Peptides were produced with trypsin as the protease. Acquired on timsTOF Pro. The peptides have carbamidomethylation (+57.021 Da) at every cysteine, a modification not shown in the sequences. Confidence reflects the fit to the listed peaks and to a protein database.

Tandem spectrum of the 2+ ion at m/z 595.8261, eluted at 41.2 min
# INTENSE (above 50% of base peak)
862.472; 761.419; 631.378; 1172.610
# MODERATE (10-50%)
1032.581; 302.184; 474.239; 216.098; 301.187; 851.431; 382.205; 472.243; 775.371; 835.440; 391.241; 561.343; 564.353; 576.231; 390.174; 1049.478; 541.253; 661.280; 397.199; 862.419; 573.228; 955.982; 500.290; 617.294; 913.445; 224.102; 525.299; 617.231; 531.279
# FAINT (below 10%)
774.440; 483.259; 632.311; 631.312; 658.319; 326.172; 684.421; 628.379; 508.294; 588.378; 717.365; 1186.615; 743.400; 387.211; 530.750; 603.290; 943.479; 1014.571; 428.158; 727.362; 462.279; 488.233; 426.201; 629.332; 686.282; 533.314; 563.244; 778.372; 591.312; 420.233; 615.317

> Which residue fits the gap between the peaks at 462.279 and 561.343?
Here the gap is 99.064, a match for valine (V) with its residue mass of 99.068.

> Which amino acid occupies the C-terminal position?
K (lysine).

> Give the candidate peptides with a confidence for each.
TGGLTEAVAMLK 99%

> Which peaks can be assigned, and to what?
391.24 y3
462.28 y4
561.34 y5
761.42 y7
862.47 y8
1032.58 y10
216.10 b3
743.40 y7-H2O
1014.57 y10-H2O
541.25 b6-H2O
913.45 b10-H2O

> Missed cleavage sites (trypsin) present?
Zero.

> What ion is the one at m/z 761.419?
The peak at m/z 761.419 belongs to y7, i.e. the last 7 residues (EAVAMLK), charge 1+.

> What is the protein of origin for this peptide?
Dipeptide epimerase (CCNA_03211, A0A0H3CB18), residues 246 to 257.